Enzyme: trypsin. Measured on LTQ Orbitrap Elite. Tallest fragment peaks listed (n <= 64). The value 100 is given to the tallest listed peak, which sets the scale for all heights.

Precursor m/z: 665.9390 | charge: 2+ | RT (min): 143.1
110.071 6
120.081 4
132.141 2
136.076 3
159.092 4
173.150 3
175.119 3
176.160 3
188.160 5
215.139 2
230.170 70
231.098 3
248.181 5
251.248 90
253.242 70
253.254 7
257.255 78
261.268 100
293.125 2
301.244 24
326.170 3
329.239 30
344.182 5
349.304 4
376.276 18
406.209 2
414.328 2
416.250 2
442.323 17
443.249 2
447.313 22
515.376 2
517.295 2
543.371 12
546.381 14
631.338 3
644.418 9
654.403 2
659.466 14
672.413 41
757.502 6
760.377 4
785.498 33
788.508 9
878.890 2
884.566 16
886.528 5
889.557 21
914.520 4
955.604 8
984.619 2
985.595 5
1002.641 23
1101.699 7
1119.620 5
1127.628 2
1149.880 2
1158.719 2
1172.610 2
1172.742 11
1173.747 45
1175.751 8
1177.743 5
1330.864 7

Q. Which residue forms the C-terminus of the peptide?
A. Residue: lysine (K).

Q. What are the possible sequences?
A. [+229.1629]-VLTELVAK[+229.1629]
How sure: 0.99

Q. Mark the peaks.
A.
whole tag 230.170
a1 301.244
internal LTE-H2O 326.170
b1 329.239
internal LTE 344.182
y1 376.276
a2 414.328
b2 442.323
internal TELV 443.249
y2 447.313
a3 515.376
b3 543.371
y3 546.381
a4 644.418
b4-H2O 654.403
y4 659.466
b4 672.413
a5 757.502
b5 785.498
y5 788.508
b6 884.566
y6 889.557
b7 955.604
y7 1002.641
precursor 1330.864

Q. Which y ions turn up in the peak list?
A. y1, y2, y3, y4, y5, y6 and y7.

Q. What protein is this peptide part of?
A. Retinoid X receptor alpha (MGAL_10B092503, A0A8B6BRQ6), residues 328 to 335.

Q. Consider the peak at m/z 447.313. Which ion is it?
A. m/z: 447.313 | Ion: y2 | Description: the last 2 residues (AK), charge 1+

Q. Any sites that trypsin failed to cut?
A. It has none.